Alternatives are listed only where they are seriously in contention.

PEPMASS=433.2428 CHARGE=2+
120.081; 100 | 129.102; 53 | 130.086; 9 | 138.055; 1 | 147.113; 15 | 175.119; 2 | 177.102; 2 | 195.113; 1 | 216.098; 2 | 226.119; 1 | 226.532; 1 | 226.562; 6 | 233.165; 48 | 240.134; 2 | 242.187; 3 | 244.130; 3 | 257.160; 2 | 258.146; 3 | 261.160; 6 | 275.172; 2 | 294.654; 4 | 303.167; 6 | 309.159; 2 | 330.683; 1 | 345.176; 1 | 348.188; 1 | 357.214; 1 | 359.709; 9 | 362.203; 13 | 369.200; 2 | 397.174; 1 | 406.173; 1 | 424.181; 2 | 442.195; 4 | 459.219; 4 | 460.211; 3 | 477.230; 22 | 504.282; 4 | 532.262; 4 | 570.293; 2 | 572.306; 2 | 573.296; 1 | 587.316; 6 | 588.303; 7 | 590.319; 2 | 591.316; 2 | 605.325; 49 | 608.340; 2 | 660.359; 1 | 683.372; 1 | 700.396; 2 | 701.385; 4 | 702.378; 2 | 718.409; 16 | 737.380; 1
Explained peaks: y1 147.11, y2 275.17, y3 362.20, y4 477.23, y5 605.33, y5²⁺ 303.17, y6 718.41, y6²⁺ 359.71, b2 261.16, b4 504.28, b5 591.32, y1-H2O 129.10, y1-NH3 130.09, y2-H2O 257.16, y2-NH3 258.15, y3-NH3 345.18, y4-H2O 459.22, y5-H2O 587.32, y5-NH3 588.30, y5-NH3²⁺ 294.65, y6-H2O 700.40, y6-NH3 701.39, b4-NH3²⁺ 244.13, a2 233.17, int SQ 216.10, int LK 242.19, int LKD 357.21, F immonium 120.08
Putative peptide: FLKDSQK [99%]
PTMs: none | Molecular formula: C39H64N10O12 | Explained intensity: 88% | Neutral mass: 864.471 Da | Stretches of unproven order: none

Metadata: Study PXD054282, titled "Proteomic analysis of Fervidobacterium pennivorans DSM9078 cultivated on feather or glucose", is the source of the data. Sampled organism(s): Fervidobacterium pennivorans DSM 9078. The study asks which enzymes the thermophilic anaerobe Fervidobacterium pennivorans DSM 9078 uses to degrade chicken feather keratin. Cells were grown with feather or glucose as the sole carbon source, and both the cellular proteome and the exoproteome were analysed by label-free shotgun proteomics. Sample conditions: strain: DSM 9078; genome: CP003260. Digestion was done with trypsin. Instrument of acquisition: Orbitrap Exploris 480.